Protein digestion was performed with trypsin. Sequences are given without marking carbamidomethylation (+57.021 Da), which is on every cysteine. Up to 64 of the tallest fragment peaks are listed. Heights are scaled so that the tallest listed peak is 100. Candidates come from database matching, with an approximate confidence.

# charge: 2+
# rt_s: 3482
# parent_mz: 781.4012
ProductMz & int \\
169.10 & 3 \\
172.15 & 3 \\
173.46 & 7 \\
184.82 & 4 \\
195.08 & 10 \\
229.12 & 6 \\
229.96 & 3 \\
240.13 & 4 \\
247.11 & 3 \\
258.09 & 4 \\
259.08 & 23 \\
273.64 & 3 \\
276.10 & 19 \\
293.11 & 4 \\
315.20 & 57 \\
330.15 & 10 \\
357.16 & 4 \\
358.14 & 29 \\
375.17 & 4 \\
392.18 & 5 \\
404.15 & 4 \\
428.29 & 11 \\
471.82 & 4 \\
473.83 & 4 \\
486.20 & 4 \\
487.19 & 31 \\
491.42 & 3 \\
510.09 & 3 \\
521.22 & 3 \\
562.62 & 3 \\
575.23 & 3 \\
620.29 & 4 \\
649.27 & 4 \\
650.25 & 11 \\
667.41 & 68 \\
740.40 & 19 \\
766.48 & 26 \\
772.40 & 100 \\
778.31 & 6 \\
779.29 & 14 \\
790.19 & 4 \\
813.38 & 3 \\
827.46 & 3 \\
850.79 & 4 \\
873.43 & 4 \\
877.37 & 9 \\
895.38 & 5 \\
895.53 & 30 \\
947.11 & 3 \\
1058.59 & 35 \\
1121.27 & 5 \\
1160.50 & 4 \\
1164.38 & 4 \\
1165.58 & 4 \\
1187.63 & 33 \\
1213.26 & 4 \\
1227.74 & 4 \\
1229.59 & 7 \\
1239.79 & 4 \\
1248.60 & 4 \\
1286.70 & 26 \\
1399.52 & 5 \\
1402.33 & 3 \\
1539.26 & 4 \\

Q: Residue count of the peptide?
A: A total of 14 residues.

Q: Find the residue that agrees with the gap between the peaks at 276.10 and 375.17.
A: Between the peaks lies a gap of 99.07, matching valine (V), for which the residue mass is 99.07.

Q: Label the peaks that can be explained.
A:
- y3, 315.20
- y4, 428.29
- y7, 667.41
- y8, 766.48
- y9, 895.53
- y10, 1058.59
- y11, 1187.63
- y12, 1286.70
- b2, 276.10
- b3, 375.17
- b7, 895.38
- b2-H2O, 258.09
- b2-NH3, 259.08
- b3-H2O, 357.16
- b3-NH3, 358.14
- b4-H2O, 486.20
- b4-NH3, 487.19
- b5-H2O, 649.27
- b5-NH3, 650.25
- b6-H2O, 778.31
- b6-NH3, 779.29
- b7-H2O, 877.37
- b11-H2O, 1229.59
- parent-H2O²⁺, 772.40
- int. PA, 169.10
- int. VE, 229.12
- int. PAA, 240.13
- int. M[Oxidation]V, 247.11
- int. EY, 293.11
- int. VEY, 392.18
- int. VEYE, 521.22

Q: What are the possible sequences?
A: QM[Oxidation]VEYEVPAALPAK [0.99]

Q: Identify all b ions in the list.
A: b2, b3 and b7.

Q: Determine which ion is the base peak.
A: The ion parent-H2O²⁺ gives the peak at m/z 772.40; it corresponds to the whole peptide after loss of water.

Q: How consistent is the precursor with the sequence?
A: Calculated m/z: 781.4002; error: +1.3 ppm.